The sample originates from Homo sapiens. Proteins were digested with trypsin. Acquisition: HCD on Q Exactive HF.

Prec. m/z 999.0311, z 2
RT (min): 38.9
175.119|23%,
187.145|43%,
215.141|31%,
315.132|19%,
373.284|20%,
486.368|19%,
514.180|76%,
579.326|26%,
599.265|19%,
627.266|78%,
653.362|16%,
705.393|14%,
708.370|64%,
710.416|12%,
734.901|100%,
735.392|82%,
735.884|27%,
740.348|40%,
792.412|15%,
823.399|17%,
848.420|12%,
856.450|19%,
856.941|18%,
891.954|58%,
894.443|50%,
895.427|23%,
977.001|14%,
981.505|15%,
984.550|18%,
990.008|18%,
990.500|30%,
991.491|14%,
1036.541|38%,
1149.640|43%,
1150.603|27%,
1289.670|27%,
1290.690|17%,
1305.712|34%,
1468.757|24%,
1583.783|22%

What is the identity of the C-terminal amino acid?
The residue is arginine (R).

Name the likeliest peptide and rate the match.
#1 TIAQDYGVLK[Methyl]ADEGISFR (90%)

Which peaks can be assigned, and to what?
mz,ion
175.119,y1
187.145,a2
215.141,b2
315.132,int AQD
579.326,y5
653.362,y12²⁺
708.370,y6
734.901,y13²⁺
792.412,y14²⁺
823.399,y7
848.420,b8
856.450,y15²⁺
891.954,y16²⁺
894.443,y8
990.008,parent-H2O²⁺
990.500,parent-NH3²⁺
1036.541,y9
1149.640,y10
1289.670,b12
1305.712,y12
1468.757,y13
1583.783,y14

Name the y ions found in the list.
y1, y5, y6, y7, y8, y9, y10, y12, y13, y14, y15 and y16.

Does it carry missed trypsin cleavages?
It has none.